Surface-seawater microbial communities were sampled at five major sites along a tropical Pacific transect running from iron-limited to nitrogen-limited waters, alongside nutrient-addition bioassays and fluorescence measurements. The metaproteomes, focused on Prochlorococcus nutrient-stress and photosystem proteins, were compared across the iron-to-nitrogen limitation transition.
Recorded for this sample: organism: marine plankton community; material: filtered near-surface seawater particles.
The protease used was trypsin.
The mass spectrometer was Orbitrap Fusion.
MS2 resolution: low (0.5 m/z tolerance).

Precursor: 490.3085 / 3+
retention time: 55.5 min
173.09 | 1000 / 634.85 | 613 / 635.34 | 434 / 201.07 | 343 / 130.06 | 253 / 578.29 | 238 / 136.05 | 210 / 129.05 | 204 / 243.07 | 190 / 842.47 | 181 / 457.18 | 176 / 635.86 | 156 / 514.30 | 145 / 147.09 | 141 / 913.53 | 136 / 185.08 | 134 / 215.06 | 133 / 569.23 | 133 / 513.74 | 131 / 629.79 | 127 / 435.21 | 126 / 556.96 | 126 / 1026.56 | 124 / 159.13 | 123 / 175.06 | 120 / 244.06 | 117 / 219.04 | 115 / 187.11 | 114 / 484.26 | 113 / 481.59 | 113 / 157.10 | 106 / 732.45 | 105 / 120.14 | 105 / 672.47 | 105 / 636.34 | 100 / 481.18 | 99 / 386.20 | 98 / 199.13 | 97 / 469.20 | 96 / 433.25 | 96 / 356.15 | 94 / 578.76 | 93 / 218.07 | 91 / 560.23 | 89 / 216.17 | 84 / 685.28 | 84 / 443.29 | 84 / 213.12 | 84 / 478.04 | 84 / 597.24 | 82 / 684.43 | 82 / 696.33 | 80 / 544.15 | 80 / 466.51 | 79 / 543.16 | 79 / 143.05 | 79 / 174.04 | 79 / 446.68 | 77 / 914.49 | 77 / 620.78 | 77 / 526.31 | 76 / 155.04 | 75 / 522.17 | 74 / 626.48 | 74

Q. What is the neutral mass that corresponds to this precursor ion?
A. The value is 1467.904 Da, the product of (m/z − 1.00728) and 3.

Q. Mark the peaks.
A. 147.09 -> y1 +K | 218.07 -> y2 +A | 544.15 -> y5 +NVL | 672.47 -> y6 +K | 842.47 -> y8 +GI | 913.53 -> y9 +A | 457.18 -> y9(2+) | 1026.56 -> y10 +L | 514.30 -> y10(2+) | 578.29 -> y11(2+) +E | 386.20 -> y11(3+) | 634.85 -> y12(2+) +L | 201.07 -> b2 +TV | 443.29 -> b4 +LE | 129.05 -> y1-H2O | 130.06 -> y1-NH3 | 526.31 -> y5-H2O | 173.09 -> a2 | 684.43 -> b7 or y13(2+) | 484.26 -> precursor-H2O(3+) | 914.49 -> y9 M+1

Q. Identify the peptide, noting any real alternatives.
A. TVLELAGIKNVLAK (99%)

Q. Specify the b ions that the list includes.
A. b2 and b4.